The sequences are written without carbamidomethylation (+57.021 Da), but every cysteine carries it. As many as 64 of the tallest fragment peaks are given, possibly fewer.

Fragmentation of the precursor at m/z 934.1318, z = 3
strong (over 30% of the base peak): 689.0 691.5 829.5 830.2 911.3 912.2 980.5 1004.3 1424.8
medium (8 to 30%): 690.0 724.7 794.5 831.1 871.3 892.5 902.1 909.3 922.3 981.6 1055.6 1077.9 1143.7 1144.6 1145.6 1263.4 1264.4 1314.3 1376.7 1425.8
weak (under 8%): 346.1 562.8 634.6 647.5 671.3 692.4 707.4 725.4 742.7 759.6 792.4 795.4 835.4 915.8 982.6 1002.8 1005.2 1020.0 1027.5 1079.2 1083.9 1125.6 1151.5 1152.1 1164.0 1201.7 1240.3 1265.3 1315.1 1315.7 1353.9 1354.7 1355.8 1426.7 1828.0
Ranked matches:
1. GVDEVFFWYPIAPPGYASLGCVVTR (99%)
Molecular formula: C133H190N30O35S
Theoretical neutral mass: 2799.3731 Da
Precursor error: +0.2 ppm
Matched intensity: 61%
Backbone bonds with an ion: 10 of 24
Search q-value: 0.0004
Neutral mass: 2799.374 Da
Order not shown by the fragments: G1-V5, P10-I11, P13-L19, C21-V23, T24-R25
Assignments: 911.3 [y17²⁺], 689.0 [y13²⁺], 829.5 [y16²⁺ or b15-H2O²⁺], 1424.8 [b12], 980.5 [b8], 1004.3 [y18²⁺], 691.5 [y6], 1077.9 [y19²⁺], 981.6 [b8 isotope], 724.7 [y14²⁺], 1143.7 [b9], 1425.8 [b12 isotope], 1263.4 [b23²⁺], 902.1 [y17-H2O²⁺], 1055.6 [b19²⁺], 1376.7 [y13], 794.5 [b7], 692.4 [y6 isotope], 1353.9 [b11], 1354.7 [b11 isotope], 1151.5 [y20²⁺], 647.5 [b6], 634.6 [y5]

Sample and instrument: This one is from Populus tremula x Populus alba. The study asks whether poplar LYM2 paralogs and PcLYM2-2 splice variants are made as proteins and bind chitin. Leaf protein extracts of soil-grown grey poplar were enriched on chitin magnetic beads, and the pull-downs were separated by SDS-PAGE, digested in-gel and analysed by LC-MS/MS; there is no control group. Conditions of this sample: strain: INRA 717-1B4; material: leaf; extract: chitin bead affinity pull-down, SDS-PAGE gel slice in-gel tryptic digest. Cleaved with trypsin. Spectrometer: LTQ Orbitrap Velos. Expect fragment mass errors of up to 0.5 m/z.